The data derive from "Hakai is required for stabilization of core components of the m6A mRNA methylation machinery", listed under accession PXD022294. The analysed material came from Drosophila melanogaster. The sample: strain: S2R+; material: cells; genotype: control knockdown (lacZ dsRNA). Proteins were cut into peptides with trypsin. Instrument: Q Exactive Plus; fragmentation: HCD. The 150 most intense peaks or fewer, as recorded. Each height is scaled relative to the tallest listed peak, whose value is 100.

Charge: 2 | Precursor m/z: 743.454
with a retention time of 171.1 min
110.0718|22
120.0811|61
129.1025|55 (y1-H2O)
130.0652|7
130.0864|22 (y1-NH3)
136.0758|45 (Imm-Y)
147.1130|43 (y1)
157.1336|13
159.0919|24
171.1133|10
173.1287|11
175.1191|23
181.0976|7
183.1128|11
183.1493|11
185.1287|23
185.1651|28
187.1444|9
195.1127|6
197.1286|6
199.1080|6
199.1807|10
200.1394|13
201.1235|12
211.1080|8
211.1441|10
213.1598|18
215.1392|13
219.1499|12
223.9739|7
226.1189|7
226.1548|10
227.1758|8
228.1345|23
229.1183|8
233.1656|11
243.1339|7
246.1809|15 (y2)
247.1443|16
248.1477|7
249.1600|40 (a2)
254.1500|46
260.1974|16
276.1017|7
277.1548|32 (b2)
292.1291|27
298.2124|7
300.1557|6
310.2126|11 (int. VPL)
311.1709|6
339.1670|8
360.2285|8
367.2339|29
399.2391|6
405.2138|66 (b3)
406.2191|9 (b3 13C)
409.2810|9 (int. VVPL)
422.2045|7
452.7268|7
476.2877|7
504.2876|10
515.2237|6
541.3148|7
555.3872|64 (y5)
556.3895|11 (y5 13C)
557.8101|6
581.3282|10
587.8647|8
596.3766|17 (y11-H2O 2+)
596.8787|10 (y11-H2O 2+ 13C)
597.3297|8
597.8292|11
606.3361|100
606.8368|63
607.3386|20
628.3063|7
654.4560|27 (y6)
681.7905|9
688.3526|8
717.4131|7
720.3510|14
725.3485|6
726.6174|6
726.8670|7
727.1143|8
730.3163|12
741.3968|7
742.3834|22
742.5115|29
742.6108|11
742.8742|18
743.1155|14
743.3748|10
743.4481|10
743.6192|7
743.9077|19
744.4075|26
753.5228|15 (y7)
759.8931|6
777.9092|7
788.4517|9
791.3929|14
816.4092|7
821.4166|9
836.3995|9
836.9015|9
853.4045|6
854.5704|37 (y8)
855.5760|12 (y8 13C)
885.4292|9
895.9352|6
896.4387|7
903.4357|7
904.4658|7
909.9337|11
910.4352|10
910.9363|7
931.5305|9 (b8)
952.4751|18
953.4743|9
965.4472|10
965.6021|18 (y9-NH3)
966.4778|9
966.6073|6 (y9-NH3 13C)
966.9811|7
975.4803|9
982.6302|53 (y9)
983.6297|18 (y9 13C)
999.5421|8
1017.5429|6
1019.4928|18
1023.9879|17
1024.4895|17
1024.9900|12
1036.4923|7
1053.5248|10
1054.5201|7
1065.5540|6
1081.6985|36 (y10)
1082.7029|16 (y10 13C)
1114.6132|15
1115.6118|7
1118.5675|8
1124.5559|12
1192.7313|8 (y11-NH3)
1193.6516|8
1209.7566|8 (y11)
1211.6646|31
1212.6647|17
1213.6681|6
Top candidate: IYQVQTVVPLVVK
Certainty: confident, 99%
Chemical formula: C71H120N16O18; Monoisotopic mass: 1484.8967 Da; Intensity explained: 31%; Bonds covered: 9 of 12; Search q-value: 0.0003; Measured neutral mass: 1484.893 Da; Order taken from the database: I1-Y2, P9-V11
Likely also present: LVWAAM(ox)QSLPPTQATEQVLK, 3+, precursor 743.06. Ions: b2 213.1598, y2 260.1974, b3 399.2391, b5 541.3148, b6 688.3526, y6 717.4131, y7 788.4517, b7 816.4092, b8 903.4357, y10 1114.6132, y11 1211.6646